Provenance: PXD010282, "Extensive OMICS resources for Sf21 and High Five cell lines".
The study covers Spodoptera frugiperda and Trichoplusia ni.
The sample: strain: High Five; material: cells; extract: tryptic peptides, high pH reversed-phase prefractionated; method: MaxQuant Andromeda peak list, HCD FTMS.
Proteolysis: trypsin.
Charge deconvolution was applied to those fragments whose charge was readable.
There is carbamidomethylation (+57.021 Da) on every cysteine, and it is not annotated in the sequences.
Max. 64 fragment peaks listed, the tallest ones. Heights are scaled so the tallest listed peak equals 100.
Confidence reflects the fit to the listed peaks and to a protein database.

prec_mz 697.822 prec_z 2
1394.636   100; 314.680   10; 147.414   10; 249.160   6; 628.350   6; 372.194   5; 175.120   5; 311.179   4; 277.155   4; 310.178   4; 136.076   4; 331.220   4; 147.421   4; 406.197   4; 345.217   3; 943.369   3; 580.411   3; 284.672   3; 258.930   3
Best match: LYEMDDAPERR
How sure: 0.99
Modified residues: none
Calculated mass: 1393.6296 Da
Intensity explained: 80%
Bond coverage: 6 of 10
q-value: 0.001
Measured neutral mass: 1393.629 Da
Matched peaks:
imm(Y): 136.076
y1+: 175.120
a2+: 249.160
b2+: 277.155
y5++: 314.680
y2+: 331.220
y6++: 372.194
b3+: 406.197
y5+: 628.350
prec+: 1394.636